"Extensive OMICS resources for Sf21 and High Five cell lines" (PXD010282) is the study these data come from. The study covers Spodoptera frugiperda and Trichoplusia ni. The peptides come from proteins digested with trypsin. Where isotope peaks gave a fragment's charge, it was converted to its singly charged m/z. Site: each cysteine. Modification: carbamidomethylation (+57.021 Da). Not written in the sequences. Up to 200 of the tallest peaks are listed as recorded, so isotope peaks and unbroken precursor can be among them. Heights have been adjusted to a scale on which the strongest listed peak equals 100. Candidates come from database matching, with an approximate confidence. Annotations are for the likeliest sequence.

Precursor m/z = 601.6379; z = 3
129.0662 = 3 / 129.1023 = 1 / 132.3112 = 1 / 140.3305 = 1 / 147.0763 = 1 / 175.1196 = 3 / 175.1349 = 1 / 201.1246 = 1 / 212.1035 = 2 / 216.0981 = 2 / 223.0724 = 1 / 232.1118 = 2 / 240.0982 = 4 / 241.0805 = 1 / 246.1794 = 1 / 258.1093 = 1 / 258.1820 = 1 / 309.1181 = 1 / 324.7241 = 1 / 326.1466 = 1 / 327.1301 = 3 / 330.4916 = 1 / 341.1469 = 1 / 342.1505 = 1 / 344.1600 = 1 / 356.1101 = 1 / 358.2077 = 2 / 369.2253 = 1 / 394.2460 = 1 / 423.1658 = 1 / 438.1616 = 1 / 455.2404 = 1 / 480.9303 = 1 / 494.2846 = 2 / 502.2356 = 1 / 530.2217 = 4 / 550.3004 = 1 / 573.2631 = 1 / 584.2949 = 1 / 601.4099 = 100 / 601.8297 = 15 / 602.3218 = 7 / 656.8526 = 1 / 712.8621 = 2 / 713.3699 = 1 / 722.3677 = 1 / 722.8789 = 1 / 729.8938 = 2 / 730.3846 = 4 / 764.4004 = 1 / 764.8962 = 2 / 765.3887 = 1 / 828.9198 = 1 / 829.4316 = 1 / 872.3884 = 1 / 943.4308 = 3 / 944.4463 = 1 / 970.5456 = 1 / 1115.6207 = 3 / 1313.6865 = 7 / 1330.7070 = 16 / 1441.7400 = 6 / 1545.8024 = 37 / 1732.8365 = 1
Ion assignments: 1545.8024 (y13), 1330.7070 (y11), 1313.6865 (y11-NH3), 1441.7400 (y12-NH3), 240.0982 (b2-H2O), 175.1196 (y1), 1115.6207 (y9), 327.1301 (b3-H2O), 494.2846 (y8^2), 216.0981 (int. QS), 764.8962 (y13-NH3^2), 729.8938 (y12^2), 764.4004 (y13-H2O^2), 656.8526 (y11-H2O^2), 258.1093 (b2), 828.9198 (y14-NH3^2), 326.1466 (int. QSQ-H2O), 344.1600 (int. QSQ), 394.2460 (y6^2), 241.0805 (b2-NH3)
Possible sequences:
1. EQSQQSQAELETLRR	0.99
Chemical formula: C72H123N25O29
Matched intensity: 37%
Backbone bonds with an ion: 7 of 14
Protein: Tumor susceptibility gene 101 protein (LOC113505472, A0A7E5WT41)
Position in protein: 259-273
Organism: Trichoplusia ni
Order not shown by the fragments: E1-Q2, Q5-S6, A8-E9, L10-R14